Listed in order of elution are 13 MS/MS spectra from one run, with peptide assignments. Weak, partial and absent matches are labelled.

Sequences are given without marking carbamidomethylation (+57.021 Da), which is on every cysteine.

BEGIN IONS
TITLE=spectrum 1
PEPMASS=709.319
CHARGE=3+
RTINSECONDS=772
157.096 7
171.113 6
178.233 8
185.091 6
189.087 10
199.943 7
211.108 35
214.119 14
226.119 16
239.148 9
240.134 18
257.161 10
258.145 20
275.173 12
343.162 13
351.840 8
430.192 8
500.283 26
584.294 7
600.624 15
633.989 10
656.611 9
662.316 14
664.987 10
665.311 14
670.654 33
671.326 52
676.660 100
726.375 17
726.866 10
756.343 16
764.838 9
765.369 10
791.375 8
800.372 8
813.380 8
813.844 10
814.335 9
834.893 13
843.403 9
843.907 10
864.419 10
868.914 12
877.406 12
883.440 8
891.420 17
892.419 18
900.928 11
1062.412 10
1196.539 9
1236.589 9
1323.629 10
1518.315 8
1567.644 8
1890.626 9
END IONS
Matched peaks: y2 at 275.173, y4 at 500.283, y6 at 726.375, b3 at 343.162, b4 at 430.192, b14++ at 813.844, y2-H2O at 257.161, y2-NH3 at 258.145, y10-H3PO4++ at 584.294, y12-H3PO4++ at 671.326, y15-H3PO4++ at 843.403, b2-H2O at 211.108, b7-H2O at 756.343, b14-H3PO4++ at 764.838, b15-H3PO4++ at 813.380, b16-H3PO4++ at 877.406, precursor-H3PO4+++ at 676.660, internal VN at 214.119, internal PQ at 226.119, y15-H3PO4++ M+1 at 843.907
ID: [Acetyl]-SVNSEKSSSS[Phospho]ERPEPQQK
Chance of being right: 0.40
Next best: [Acetyl]-SVNSEKSSS[Phospho]SERPEPQQK (confidence 0.35); [Acetyl]-SVNSEKS[Phospho]SSSERPEPQQK (confidence 0.05); [Acetyl]-SVNSEKSS[Phospho]SSERPEPQQK (confidence 0.05)
The fragments leave the site open.

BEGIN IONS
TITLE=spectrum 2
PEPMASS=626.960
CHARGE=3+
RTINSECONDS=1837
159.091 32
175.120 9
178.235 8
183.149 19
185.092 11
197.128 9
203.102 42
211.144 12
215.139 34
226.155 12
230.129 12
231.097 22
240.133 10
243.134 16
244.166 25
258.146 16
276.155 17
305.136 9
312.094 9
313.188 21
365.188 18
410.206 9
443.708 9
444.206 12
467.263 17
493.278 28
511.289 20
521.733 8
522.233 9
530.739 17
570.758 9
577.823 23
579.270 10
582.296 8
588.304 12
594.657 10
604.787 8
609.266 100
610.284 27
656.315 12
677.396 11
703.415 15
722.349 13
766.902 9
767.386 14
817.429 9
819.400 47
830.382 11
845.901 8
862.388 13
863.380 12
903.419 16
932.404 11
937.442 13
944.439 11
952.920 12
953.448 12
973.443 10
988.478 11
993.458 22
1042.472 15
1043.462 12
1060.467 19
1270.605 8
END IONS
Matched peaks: y2 at 244.166, y5 at 609.266, y5++ at 305.136, y6 at 722.349, y7 at 819.400, y7++ at 410.206, y9 at 993.458, b2 at 231.097, b7++ at 443.708, b8 at 973.443, b9 at 1060.467, b9++ at 530.739, b10++ at 579.270, b11 at 1270.605, y2-H2O at 226.155, y3-H3PO4 at 313.188, y5-H3PO4 at 511.289, b9-H2O at 1042.472, b9-H2O++ at 521.733, b9-NH3++ at 522.233, b10-NH3++ at 570.758, a2 at 203.102, internal PL-CO at 183.149, internal SP at 185.092, internal PL at 211.144, internal EK-H2O at 240.133, internal EK at 258.146
ID: TEKNHFESSPLPTS[Phospho]PK
Chance of being right: 0.98
Formula: C79H124N21O30P | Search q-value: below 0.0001 | Order not shown by the fragments: T1-E2, K3-E7, P12-S14, P15-K16

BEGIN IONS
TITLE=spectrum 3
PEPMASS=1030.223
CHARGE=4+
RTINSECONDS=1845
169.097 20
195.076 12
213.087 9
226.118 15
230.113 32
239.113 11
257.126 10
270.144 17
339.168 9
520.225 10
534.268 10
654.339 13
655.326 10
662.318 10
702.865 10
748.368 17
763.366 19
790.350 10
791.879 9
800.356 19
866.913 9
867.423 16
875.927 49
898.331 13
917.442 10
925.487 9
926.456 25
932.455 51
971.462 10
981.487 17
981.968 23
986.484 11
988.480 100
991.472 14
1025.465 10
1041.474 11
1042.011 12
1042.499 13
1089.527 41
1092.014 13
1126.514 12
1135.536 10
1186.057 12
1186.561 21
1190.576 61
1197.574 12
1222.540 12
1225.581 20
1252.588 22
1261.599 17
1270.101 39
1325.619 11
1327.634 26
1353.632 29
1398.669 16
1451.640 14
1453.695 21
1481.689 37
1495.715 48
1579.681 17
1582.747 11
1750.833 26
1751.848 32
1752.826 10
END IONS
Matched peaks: y5 at 534.268, y6 at 662.318, y7 at 763.366, y9 at 988.480, y10 at 1089.527, y11 at 1190.576, y12 at 1327.634, y13 at 1398.669, y14 at 1495.715, y14++ at 748.368, y15 at 1582.747, y15++ at 791.879, y17 at 1750.833, y17++ at 875.927, y18++ at 926.456, y21++ at 1092.014, y22++ at 1135.536, y23++ at 1186.057, y25++ at 1270.101, y27+++ at 932.455, b2 at 230.113, b7 at 898.331, b12 at 1451.640, b13 at 1579.681, b13++ at 790.350, y9-NH3 at 971.462, y12-H2O++ at 655.326, y17-H2O++ at 866.913, y17-NH3++ at 867.423, y18-H2O++ at 917.442, y19-H2O++ at 981.968, y22-H2O++ at 1126.514, y25-NH3++ at 1261.599, y26-NH3++ at 1325.619, b2-NH3 at 213.087, b7-H3PO4 at 800.356, b9-H3PO4 at 1025.465, b11-H3PO4 at 1225.581, b12-H3PO4 at 1353.632, b13-H3PO4 at 1481.689, internal PA at 169.097, internal PQ at 226.118, internal HT at 239.113, internal QQ at 257.126, internal PAT at 270.144, y23++ M+1 at 1186.561, y17 M+1 at 1751.848
ID: TQS[Phospho]EESRPQSLQQPATSTTETPASPAHTTPQTQNTSGR
Chance of being right: 0.55
Next best: TQSEES[Phospho]RPQSLQQPATSTTETPASPAHTTPQTQNTSGR (confidence 0.40)
The fragments leave the site open.

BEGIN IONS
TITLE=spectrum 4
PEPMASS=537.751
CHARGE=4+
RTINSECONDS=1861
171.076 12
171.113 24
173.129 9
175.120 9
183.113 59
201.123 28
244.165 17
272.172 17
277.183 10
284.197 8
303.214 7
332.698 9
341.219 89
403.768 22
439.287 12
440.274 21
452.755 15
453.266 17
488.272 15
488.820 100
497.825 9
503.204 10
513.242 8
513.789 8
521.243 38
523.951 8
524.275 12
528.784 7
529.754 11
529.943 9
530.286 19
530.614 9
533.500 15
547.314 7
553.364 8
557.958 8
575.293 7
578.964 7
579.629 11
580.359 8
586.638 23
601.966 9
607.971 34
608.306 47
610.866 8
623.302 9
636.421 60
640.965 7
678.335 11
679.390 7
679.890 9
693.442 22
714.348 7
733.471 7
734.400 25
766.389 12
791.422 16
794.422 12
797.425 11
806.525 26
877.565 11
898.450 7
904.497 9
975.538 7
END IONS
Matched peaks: y2 at 303.214, y3 at 440.274, y4++ at 277.183, y6 at 797.425, y5-H2O++ at 332.698, y10-H3PO4++ at 610.866, y11-H3PO4++ at 679.390, y13-H3PO4++ at 794.422, a2 at 201.123, precursor-NH3++++ at 533.500, y11-H3PO4++ M+1 at 679.890
ID: EVSM[Oxidation]DDHKLS[Phospho]LDELHRK
Chance of being right: 0.90
Formula: C86H143N26O34PS | Order not shown by the fragments: E1-L11, D12-E13, R16-K17

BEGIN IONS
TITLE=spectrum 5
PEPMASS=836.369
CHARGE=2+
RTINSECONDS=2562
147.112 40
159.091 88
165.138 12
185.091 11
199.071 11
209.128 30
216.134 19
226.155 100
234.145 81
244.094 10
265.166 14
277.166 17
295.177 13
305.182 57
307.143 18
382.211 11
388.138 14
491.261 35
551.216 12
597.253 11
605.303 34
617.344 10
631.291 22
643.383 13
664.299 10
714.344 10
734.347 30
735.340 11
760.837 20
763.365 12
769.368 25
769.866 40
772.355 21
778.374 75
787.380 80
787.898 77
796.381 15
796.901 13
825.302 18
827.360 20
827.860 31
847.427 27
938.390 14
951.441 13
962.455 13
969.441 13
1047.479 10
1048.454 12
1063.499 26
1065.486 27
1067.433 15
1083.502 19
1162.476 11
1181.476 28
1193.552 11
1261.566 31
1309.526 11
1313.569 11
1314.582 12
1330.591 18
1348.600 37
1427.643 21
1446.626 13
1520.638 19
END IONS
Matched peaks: y1 at 147.112, y2 at 234.145, y3 at 305.182, y4 at 491.261, y5 at 605.303, y6 at 734.347, y7 at 847.427, y8 at 962.455, y9 at 1063.499, b2 at 226.155, b7 at 825.302, b8 at 938.390, b9 at 1067.433, b10 at 1181.476, y2-H2O at 216.134, y11-H3PO4 at 1261.566, y11-H3PO4++ at 631.291, y12-H3PO4 at 1348.600, b2-NH3 at 209.128, b3-H2O at 295.177, b4-H3PO4 at 382.211, b9-H3PO4 at 969.441, b10-H3PO4 at 1083.502, b13-H3PO4 at 1427.643, precursor-H3PO4++ at 787.380, precursor-H2O++ at 827.360, precursor-NH3++ at 827.860, internal PS at 185.091, internal EN at 244.094, imm(W) at 159.091
ID: KPSS[Phospho]ETDIENWASK
Chance of being right: 0.55
Next best: KPS[Phospho]SETDIENWASK (confidence 0.40)
The fragments leave the site open.

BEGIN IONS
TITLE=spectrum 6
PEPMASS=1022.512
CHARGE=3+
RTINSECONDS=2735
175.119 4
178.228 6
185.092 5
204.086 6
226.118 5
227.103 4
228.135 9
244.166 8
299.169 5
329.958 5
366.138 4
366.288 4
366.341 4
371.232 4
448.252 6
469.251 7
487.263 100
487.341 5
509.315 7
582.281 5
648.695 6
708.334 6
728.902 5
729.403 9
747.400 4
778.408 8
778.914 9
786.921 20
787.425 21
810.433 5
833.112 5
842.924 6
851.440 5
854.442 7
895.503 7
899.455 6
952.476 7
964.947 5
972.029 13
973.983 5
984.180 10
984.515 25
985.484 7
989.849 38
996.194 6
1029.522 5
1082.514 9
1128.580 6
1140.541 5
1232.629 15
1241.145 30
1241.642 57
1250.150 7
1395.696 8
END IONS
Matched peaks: y1 at 175.119, y5 at 487.263, y15++ at 786.921, y16++ at 851.440, y18++ at 972.029, b2 at 228.135, b3 at 299.169, b22++ at 1232.629, y5-H2O at 469.251, y14-H2O++ at 729.403, y15-NH3++ at 778.408, y16-NH3++ at 842.924, y17-NH3++ at 899.455, b13-H3PO4 at 1395.696, b23-H3PO4++ at 1241.145, precursor-H3PO4+++ at 989.849, internal PS at 185.092, internal PQ at 226.118, internal EP at 227.103, internal KIE at 371.232, y15-NH3++ M+1 at 778.914, y15++ M+1 at 787.425, b23-H3PO4++ M+1 at 1241.642
ID: LNATAS[Phospho]LEQDKIEPPRAPRPQADPSAGR
Chance of being right: 0.50
Next best: LNAT[Phospho]ASLEQDKIEPPRAPRPQADPSAGR (confidence 0.40)
The fragments leave the site open.

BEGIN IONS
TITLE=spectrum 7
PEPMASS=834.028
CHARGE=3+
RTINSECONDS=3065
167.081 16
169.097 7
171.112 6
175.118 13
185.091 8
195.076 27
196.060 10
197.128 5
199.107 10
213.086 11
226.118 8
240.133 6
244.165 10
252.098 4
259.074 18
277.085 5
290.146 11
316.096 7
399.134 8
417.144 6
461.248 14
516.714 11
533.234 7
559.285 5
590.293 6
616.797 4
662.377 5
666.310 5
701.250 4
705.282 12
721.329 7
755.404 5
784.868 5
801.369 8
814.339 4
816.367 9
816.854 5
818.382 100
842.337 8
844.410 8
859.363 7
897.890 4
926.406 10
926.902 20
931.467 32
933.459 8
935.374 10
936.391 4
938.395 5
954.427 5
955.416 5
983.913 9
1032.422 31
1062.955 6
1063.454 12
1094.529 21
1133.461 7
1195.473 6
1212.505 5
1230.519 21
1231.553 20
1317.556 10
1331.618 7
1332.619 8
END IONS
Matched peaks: y1 at 175.118, y2 at 290.146, y4 at 533.234, y6 at 705.282, y8 at 935.374, y9 at 1032.422, y9++ at 516.714, y10 at 1133.461, y11 at 1230.519, y12 at 1317.556, y11-H2O at 1212.505, b8-H3PO4 at 859.363, precursor-H3PO4+++ at 801.369
ID: QSYGES[Phospho]PQLLSPTPTEGDQDDR
Chance of being right: 0.70
Next best: QS[Phospho]YGESPQLLSPTPTEGDQDDR (confidence 0.10); QSYGESPQLLS[Phospho]PTPTEGDQDDR (confidence 0.05); other (confidence 0.15)
The fragments leave the site open.

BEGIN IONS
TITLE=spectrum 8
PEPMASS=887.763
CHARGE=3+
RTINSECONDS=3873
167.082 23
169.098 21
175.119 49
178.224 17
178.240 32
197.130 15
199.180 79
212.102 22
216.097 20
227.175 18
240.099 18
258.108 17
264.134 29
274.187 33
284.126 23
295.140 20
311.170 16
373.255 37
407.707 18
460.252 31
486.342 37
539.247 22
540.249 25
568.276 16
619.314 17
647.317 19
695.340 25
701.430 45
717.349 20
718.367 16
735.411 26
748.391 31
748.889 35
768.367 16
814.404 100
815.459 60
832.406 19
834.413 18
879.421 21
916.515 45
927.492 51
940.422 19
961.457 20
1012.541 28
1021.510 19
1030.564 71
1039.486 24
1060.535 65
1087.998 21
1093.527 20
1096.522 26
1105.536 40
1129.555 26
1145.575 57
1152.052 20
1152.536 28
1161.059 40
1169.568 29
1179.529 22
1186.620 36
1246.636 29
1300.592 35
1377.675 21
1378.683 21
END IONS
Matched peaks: y1 at 175.119, y2 at 274.187, y3 at 373.255, y4 at 486.342, y6 at 701.430, y8 at 916.515, y9 at 1030.564, y11 at 1246.636, y12 at 1377.675, b2 at 227.175, b9 at 1169.568, y9-H2O at 1012.541, b9-NH3 at 1152.536, b10-H3PO4 at 1186.620, b18-H3PO4++ at 1039.486, a2 at 199.180, y12 M+1 at 1378.683
ID: LLQS[Phospho]QYRSLDMTDNTNSQLVVR
Chance of being right: 0.85
Next best: LLQSQYRS[Phospho]LDMTDNTNSQLVVR (confidence 0.15)
The fragments leave the site open.
Formula: C108H182N33O41PS | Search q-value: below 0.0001 | Order not shown by the fragments: Q3-L9, T12-D13, T15-N16, S17-Q18

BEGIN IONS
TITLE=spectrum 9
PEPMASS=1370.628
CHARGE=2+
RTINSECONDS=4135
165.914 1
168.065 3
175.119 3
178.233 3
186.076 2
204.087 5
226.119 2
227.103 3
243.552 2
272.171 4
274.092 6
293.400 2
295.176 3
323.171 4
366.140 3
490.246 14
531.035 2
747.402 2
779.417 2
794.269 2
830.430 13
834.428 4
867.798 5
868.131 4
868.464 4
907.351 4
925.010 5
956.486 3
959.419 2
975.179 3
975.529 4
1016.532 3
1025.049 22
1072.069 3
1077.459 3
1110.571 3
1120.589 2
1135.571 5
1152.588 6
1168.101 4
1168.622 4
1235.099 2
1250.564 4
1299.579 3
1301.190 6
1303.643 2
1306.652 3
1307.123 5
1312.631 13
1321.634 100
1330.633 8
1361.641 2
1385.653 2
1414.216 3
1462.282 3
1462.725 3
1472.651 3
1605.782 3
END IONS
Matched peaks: y1 at 175.119, y4 at 490.246, y7 at 830.430, y11 at 1250.564, b8 at 794.269, b9 at 907.351, b11 at 1077.459, y9-H3PO4 at 956.486, y11-H3PO4 at 1152.588, y17-H3PO4++ at 868.464, y18-H3PO4++ at 925.010, y20-H3PO4++ at 1025.049, b15-H2O at 1472.651, precursor-H3PO4++ at 1321.634, precursor-H2O++ at 1361.641
ID: SSSCGDAELLGQATLPVGS[Phospho]PSRPMSR
Chance of being right: 0.90
Formula: C108H183N34O43PS2 | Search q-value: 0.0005 | Order not shown by the fragments: S1-E8, L10-G11, Q12-L15, P16-S19, P20-R22, P23-S25

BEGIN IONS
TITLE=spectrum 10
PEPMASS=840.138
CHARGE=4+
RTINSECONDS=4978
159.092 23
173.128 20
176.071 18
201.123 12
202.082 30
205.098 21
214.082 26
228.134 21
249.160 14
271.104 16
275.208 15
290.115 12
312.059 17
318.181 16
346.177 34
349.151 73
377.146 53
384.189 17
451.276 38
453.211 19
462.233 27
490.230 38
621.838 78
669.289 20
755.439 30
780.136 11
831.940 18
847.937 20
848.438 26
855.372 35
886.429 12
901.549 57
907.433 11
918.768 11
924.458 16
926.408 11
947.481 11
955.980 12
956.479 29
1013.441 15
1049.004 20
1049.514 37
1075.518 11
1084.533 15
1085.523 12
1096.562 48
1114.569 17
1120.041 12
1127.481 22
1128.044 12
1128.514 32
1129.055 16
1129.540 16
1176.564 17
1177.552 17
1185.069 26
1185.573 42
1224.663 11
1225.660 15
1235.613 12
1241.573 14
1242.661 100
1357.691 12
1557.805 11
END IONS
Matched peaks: y2 at 275.208, y7 at 901.549, y7++ at 451.276, y10 at 1242.661, y10++ at 621.838, y11 at 1357.691, y13 at 1557.805, y14++ at 847.937, y16++ at 955.980, y17++ at 1049.004, y18++ at 1084.533, y19++ at 1128.044, y20++ at 1185.069, b3 at 312.059, y10-H2O at 1224.663, y18-H2O++ at 1075.518, y20-NH3++ at 1176.564, b3-H3PO4 at 214.082, b4-H3PO4 at 377.146, b5-H3PO4 at 490.230, internal SI-CO at 173.128, internal SI at 201.123, internal NS at 202.082, internal LN at 228.134, internal HSLD at 453.211, imm(W) at 159.092, y14++ M+1 at 848.438, y17++ M+1 at 1049.514, y20++ M+1 at 1185.573, y10-H2O M+1 at 1225.660
ID: SGS[Phospho]YLNSSINSAWSEHSLDPEDIRDELKK
Chance of being right: 0.55
Next best: S[Phospho]GSYLNSSINSAWSEHSLDPEDIRDELKK (confidence 0.40)
The fragments leave the site open.

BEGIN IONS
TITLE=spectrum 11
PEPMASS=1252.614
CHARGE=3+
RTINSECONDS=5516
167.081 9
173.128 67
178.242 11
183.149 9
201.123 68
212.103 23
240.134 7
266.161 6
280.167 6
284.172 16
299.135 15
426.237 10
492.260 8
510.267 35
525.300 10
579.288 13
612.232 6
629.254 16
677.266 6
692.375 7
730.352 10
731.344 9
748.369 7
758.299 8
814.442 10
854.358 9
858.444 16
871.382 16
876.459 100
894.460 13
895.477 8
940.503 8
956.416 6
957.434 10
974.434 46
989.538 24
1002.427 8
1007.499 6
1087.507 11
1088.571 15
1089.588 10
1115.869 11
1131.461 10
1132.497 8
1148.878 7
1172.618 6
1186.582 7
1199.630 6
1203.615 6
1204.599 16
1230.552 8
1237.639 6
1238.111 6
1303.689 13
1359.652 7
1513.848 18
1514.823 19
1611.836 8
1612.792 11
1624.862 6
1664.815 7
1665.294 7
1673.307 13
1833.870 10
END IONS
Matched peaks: y2 at 284.172, y4 at 510.267, y5 at 677.266, y8 at 974.434, y9 at 1087.507, y10 at 1186.582, y14 at 1611.836, b2 at 201.123, b5 at 525.300, y2-H2O at 266.161, y4-H2O at 492.260, y5-H3PO4 at 579.288, y6-H3PO4 at 692.375, y8-H3PO4 at 876.459, y8-H2O at 956.416, y9-H3PO4 at 989.538, y12-H3PO4 at 1303.689, y14-H3PO4 at 1513.848, y22-H3PO4++ at 1237.639, a2 at 173.128, internal PN at 212.103, internal PNS at 299.135, internal QPLS at 426.237, internal PNSSQD at 629.254
ID: SLLPNSSQDELMEVEKSEQPLSQVLPSLS[Phospho]PEHK
Chance of being right: 0.90
Formula: C158H260N41O60PS | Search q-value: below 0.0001 | Order not shown by the fragments: S1-L2, L3-N5, S6-Q19, P20-Q23, P26-L28, P30-E31, H32-K33

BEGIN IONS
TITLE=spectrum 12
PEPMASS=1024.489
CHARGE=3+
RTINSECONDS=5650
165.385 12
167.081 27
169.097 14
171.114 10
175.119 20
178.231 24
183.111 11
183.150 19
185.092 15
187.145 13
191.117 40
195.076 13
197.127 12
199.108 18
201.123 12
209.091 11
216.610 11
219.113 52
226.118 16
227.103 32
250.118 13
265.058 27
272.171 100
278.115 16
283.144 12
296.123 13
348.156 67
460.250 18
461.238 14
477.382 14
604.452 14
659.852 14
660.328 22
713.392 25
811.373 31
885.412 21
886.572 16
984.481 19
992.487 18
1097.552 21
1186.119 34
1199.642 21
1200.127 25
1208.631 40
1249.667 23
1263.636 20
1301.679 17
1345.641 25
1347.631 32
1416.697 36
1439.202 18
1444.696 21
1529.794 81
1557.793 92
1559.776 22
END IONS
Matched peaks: y1 at 175.119, y2 at 272.171, y4 at 460.250, y7 at 811.373, b2 at 219.113, b3 at 348.156, b4 at 461.238, b11 at 1345.641, b12 at 1444.696, b13 at 1557.793, y7-H3PO4 at 713.392, y12-H3PO4++ at 660.328, y13-H3PO4 at 1416.697, y18-H3PO4++ at 992.487, a2 at 191.117, a13 at 1529.794, internal SP-H2O at 167.081, internal PT-CO at 171.114, internal SP at 185.092, internal PT at 199.108, internal PE-H2O at 209.091, internal PE at 227.103, internal PS[Phospho] at 265.058
ID: FAELPEFRPEEVLPS[Phospho]PTLQS[Phospho]LATSPR
Chance of being right: 0.45
Next best: FAELPEFRPEEVLPSPT[Phospho]LQS[Phospho]LATSPR (confidence 0.25); FAELPEFRPEEVLPS[Phospho]PTLQSLATS[Phospho]PR (confidence 0.10); FAELPEFRPEEVLPSPT[Phospho]LQSLATS[Phospho]PR (confidence 0.10); other (confidence 0.10)
The fragments leave the site open.

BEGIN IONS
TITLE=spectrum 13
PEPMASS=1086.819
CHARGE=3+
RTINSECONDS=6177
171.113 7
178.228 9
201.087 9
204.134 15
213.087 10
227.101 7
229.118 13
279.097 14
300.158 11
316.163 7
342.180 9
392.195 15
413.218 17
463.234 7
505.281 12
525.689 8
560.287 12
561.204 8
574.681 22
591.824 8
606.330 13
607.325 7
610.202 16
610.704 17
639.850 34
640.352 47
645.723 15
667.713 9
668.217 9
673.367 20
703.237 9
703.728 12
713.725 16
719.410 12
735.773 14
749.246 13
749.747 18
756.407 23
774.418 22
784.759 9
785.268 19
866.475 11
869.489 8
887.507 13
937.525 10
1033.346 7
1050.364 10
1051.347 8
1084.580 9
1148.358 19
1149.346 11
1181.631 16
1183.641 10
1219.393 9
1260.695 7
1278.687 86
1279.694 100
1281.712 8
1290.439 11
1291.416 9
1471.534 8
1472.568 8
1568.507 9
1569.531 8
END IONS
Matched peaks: y2 at 204.134, y4 at 392.195, y5 at 505.281, y6 at 606.330, y7 at 719.410, y8 at 866.475, y9 at 937.525, y10 at 1084.580, y11 at 1181.631, y12 at 1278.687, y12++ at 639.850, b2 at 279.097, b13++ at 713.725, b14++ at 749.246, b15 at 1568.507, b15++ at 784.759, y12-H2O at 1260.695, b15-H3PO4++ at 735.773, internal PFA at 316.163, internal PPF at 342.180, internal PPFA at 413.218, internal PFAF at 463.234, internal PPFAF at 560.287, internal PPFAFL at 673.367, y12++ M+1 at 640.352, b14++ M+1 at 749.747, y12 M+1 at 1279.694
ID: YDPDSGHDS[Phospho]GAEDAAVEALPPFAFLTIGMGK
Chance of being right: 0.45
Next best: YDPDS[Phospho]GHDSGAEDAAVEALPPFAFLTIGMGK (confidence 0.45)
The fragments leave the site open.

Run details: The specimen is from Mus musculus. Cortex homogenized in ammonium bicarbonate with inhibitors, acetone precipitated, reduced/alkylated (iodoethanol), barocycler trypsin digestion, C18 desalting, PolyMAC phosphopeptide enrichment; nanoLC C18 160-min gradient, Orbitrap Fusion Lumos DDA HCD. The sample: strain: C57; material: sensorimotor cortex homogenate; treatment: alpha-synuclein preformed fibrils; time: 3 months post-injection; extract: phosphopeptide enrichment (PolyMAC). The proteins were cleaved with trypsin. Measured on Orbitrap Fusion Lumos (HCD).